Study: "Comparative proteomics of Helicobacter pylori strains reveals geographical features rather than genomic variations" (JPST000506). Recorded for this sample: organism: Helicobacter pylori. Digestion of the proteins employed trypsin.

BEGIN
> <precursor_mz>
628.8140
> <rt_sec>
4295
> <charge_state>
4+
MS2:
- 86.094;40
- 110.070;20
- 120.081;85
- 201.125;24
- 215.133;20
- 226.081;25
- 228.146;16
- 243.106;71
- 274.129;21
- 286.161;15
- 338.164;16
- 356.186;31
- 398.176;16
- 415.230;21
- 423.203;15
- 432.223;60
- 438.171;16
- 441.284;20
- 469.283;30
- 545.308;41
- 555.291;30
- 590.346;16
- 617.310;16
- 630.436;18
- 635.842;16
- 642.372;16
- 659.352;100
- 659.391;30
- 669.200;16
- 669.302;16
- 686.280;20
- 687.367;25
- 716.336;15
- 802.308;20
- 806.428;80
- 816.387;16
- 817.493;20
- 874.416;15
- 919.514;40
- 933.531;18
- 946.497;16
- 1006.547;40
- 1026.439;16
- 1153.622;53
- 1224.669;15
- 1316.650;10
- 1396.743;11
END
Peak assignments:
y5: 659.35
imm(F): 120.08
y6: 806.43
b3: 243.11
y3: 432.22
y9: 1153.62
y4: 545.31
imm(L/I): 86.09
y7: 919.51
y8: 1006.55
b4: 356.19
b5: 469.28
b3-NH3: 226.08
b7: 687.37
int IS: 201.13
a5: 441.28
b8: 816.39
y10: 1224.67
y12: 1396.74
Interpretation: NGALISMENGEATAFSLFNIQER
Reliability: 99%
Mods: none
Calculated monoisotopic mass: 2511.2064 Da
Cleavages seen: 14 of 22
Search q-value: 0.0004
From protein: Large ribosomal subunit assembly factor BipA (bipA, O25225)
Residues: 482-504